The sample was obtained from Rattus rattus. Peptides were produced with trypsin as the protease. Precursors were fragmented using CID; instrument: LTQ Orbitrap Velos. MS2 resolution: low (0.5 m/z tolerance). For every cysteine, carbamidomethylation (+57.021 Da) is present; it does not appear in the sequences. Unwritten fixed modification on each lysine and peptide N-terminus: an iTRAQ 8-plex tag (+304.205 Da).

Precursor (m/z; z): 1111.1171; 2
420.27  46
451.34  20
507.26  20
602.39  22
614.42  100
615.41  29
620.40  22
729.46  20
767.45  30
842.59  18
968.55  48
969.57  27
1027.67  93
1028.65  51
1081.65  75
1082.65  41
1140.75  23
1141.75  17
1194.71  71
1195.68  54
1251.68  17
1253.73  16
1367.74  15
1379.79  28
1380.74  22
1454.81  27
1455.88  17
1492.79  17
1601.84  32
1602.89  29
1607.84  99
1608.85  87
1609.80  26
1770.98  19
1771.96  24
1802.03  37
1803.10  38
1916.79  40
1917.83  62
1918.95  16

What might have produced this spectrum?
DSIFSNLIGQLDYK
Estimated confidence: 0.99
Not ruled out: none

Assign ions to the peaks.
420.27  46 b1
451.34  20 y1
507.26  20 b2
602.39  22 b3-H2O
614.42  100 y2
615.41  29 y2 isotope
620.40  22 b3
729.46  20 y3
767.45  30 b4
842.59  18 y4
968.55  48 b6
969.57  27 b6 isotope
1027.67  93 y6
1028.65  51 y6 isotope
1081.65  75 b7
1082.65  41 b7 isotope
1140.75  23 y7
1141.75  17 y7 isotope
1194.71  71 b8
1195.68  54 b8 isotope
1251.68  17 b9
1253.73  16 y8
1367.74  15 y9
1379.79  28 b10
1380.74  22 b10 isotope
1454.81  27 y10
1455.88  17 y10 isotope
1492.79  17 b11
1601.84  32 y11
1602.89  29 y11 isotope
1607.84  99 b12
1608.85  87 b12 isotope
1609.80  26 unassigned
1770.98  19 b13
1771.96  24 b13 isotope
1802.03  37 y13
1803.10  38 y13 isotope
1916.79  40 unassigned
1917.83  62 unassigned
1918.95  16 unassigned

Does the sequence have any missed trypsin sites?
No, none.

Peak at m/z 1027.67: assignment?
The m/z 1027.67 peak is y6, meaning the last 6 residues (GQLDYK), charge 1+.

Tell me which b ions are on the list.
b1, b2, b3, b4, b6, b7, b8, b9, b10, b11, b12 and b13.

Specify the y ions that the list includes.
y1, y2, y3, y4, y6, y7, y8, y9, y10, y11 and y13.